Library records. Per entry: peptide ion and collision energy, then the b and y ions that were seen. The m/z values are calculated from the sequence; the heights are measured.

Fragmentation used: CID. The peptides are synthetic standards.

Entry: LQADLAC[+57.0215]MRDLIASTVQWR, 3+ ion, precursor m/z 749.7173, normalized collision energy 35
<pre>
1558.772:1 = b14
1471.740:1 = b13
1400.703:3 = b12
1344.738:1 = y11
1287.618:6 = b11
1188.637:1 = y10
1174.534:2 = b10
1073.610:4 = y9
1067.530:5 = y18²⁺
1037.016:5 = b18²⁺
960.526:25 = y8
943.977:10 = b17²⁺
903.406:5 = b8
879.948:5 = b16²⁺
853.927:24 = y14²⁺
847.442:100 = y7
818.408:29 = y13²⁺
779.889:7 = b14²⁺
776.405:61 = y6
772.366:5 = b7
738.393:70 = y12²⁺
736.373:45 = b13²⁺
700.855:86 = b12²⁺
689.373:24 = y5
672.873:15 = y11²⁺
644.313:59 = b11²⁺
612.335:7 = b6
594.822:2 = y10²⁺
588.325:50 = y4
587.771:10 = b10²⁺
541.298:5 = b5
537.309:2 = y9²⁺
530.257:2 = b9²⁺
489.257:27 = y3
480.767:3 = y8²⁺
428.214:4 = b4
424.225:4 = y7²⁺
388.706:1 = y6²⁺
361.198:8 = y2
345.190:1 = y5²⁺
313.187:6 = b3
294.666:1 = y4²⁺
245.132:1 = y3²⁺
242.150:13 = b2
</pre>

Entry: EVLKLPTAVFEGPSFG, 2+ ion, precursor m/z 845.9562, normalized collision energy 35
<pre>
1561.862:1 = y15
1468.805:1 = b14
1462.794:1 = y14
1381.773:1 = b13
1349.710:7 = y13
1284.720:16 = b12
1227.698:35 = b11
1221.615:22 = y12
1108.531:48 = y11
1098.656:29 = b10
1011.478:3 = y10
951.587:77 = b9
910.430:5 = y9
852.519:3 = b8
839.393:1 = y8
808.440:14 = b15²⁺
781.482:8 = b7
781.435:8 = y15²⁺
740.325:100 = y7
734.906:8 = b14²⁺
731.901:18 = y14²⁺
691.390:2 = b13²⁺
680.434:1 = b6
675.359:3 = y13²⁺
642.864:1 = b12²⁺
614.353:1 = b11²⁺
593.257:27 = y6
583.381:25 = b5
470.297:9 = b4
464.214:24 = y5
426.763:1 = b8²⁺
407.193:12 = y4
342.202:2 = b3
310.140:1 = y3
</pre>

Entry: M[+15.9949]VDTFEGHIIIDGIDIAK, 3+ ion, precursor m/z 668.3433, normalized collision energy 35
<pre>
1672.789:1 = b15
1540.837:1 = y14
1444.678:1 = b13
1387.656:1 = b12
1272.629:1 = b11
1264.726:1 = y12
1207.704:1 = y11
1159.545:2 = b10
1070.646:2 = y10
1046.461:3 = b9
957.562:12 = y9
933.377:6 = b8
928.959:10 = b17²⁺
928.494:10 = y17²⁺
893.440:1 = b16²⁺
878.959:100 = y16²⁺
844.477:21 = y8
836.898:1 = b15²⁺
821.446:22 = y15²⁺
796.318:1 = b7
779.385:2 = b14²⁺
770.922:15 = y14²⁺
739.297:2 = b6
731.393:12 = y7
697.388:7 = y13²⁺
694.332:4 = b12²⁺
632.867:12 = y12²⁺
616.366:12 = y6
610.254:3 = b5
604.356:3 = y11²⁺
580.276:10 = b10²⁺
559.345:2 = y5
535.826:1 = y10²⁺
523.734:14 = b9²⁺
479.284:1 = y9²⁺
467.192:7 = b8²⁺
463.186:3 = b4
446.261:3 = y4
422.742:2 = y8²⁺
366.200:1 = y7²⁺
362.138:3 = b3
331.234:1 = y3
280.176:1 = y5²⁺
247.111:5 = b2
218.150:1 = y2
</pre>

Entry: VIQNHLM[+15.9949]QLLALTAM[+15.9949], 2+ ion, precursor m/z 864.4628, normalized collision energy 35
<pre>
1562.872:5 = b14
1515.766:1 = y13
1491.835:21 = b13
1390.787:100 = b12
1387.707:1 = y12
1277.703:59 = b11
1273.664:1 = y11
1206.666:66 = b10
1136.605:1 = y10
1093.582:23 = b9
1023.521:1 = y9
980.498:7 = b8
876.486:2 = y8
852.440:5 = b7
781.940:22 = b14²⁺
758.387:2 = y13²⁺
748.427:6 = y7
746.421:54 = b13²⁺
705.404:3 = b6
695.897:36 = b12²⁺
694.357:2 = y12²⁺
639.355:65 = b11²⁺
637.336:2 = y11²⁺
635.343:12 = y6
603.837:38 = b10²⁺
592.320:1 = b5
547.295:3 = b9²⁺
522.259:23 = y5
490.753:1 = b8²⁺
455.261:5 = b4
451.222:22 = y4
341.218:1 = b3
338.138:28 = y3
</pre>

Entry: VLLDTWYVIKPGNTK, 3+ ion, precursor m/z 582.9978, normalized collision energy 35
<pre>
1231.708:1 = b10
1103.614:1 = b9
1019.588:1 = y9
990.529:1 = b8
891.461:1 = b7
856.525:1 = y8
824.459:6 = y14²⁺
800.940:2 = b14²⁺
767.917:100 = y13²⁺
757.457:1 = y7
750.417:1 = b13²⁺
728.398:1 = b6
711.375:19 = y12²⁺
693.395:1 = b12²⁺
653.861:3 = y11²⁺
644.373:1 = y6
616.358:1 = b10²⁺
603.338:2 = y10²⁺
542.318:1 = b5
516.278:1 = y5
510.298:1 = y9²⁺
441.271:1 = b4
428.766:1 = y8²⁺
362.203:1 = y3
326.244:1 = b3
322.690:1 = y6²⁺
258.642:1 = y5²⁺
248.160:1 = y2
213.160:5 = b2
210.116:1 = y4²⁺
</pre>

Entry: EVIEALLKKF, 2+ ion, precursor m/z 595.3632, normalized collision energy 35
<pre>
1060.677:1 = y9
1024.640:16 = b9
961.608:43 = y8
896.545:13 = b8
848.524:55 = y7
768.450:56 = b7
719.481:58 = y6
655.366:47 = b6
648.444:31 = y5
542.282:19 = b5
535.360:37 = y4
530.842:23 = y9²⁺
512.824:35 = b9²⁺
481.308:100 = y8²⁺
471.245:8 = b4
448.776:2 = b8²⁺
424.766:11 = y7²⁺
422.276:35 = y3
360.244:2 = y6²⁺
342.202:12 = b3
294.181:54 = y2
229.118:26 = b2
166.086:1 = y1
</pre>

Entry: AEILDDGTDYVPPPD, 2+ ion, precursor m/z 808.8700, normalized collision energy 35
<pre>
1386.642:2 = b13
1303.569:2 = y12
1289.590:3 = b12
1192.537:99 = b11
1190.485:4 = y11
1093.468:5 = b10
1075.458:7 = y10
960.431:4 = y9
930.405:3 = b9
903.409:1 = y8
815.378:1 = b8
714.330:4 = b7
687.335:4 = y6
657.309:4 = b6
542.282:4 = b5
524.271:7 = y5
427.255:5 = b4
425.203:100 = y4
328.150:17 = y3
314.171:2 = b3
231.098:3 = y2
</pre>

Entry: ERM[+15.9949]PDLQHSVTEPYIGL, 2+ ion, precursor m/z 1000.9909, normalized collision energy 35
<pre>
1812.859:1 = b15
1715.831:2 = y15
1699.774:1 = b14
1568.796:3 = y14
1536.711:1 = b13
1471.743:1 = y13
1439.658:59 = b12
1356.716:11 = y12
1310.616:8 = b11
1243.632:3 = y11
1209.568:22 = b10
1115.573:13 = y10
1110.500:7 = b9
1023.468:13 = b8
978.514:14 = y9
936.470:16 = y16²⁺
935.444:36 = b16²⁺
906.933:100 = b15²⁺
891.482:9 = y8
886.409:13 = b7
858.419:2 = y15²⁺
850.391:45 = b14²⁺
792.414:8 = y7
768.859:6 = b13²⁺
758.350:5 = b6
736.375:3 = y13²⁺
720.333:20 = b12²⁺
691.366:7 = y6
645.266:12 = b5
622.320:1 = y11²⁺
605.288:3 = b10²⁺
562.324:53 = y5
558.290:1 = y10²⁺
530.239:1 = b4
512.237:1 = b8²⁺
465.271:2 = y4
433.186:2 = b3
302.207:1 = y3
286.151:1 = b2
</pre>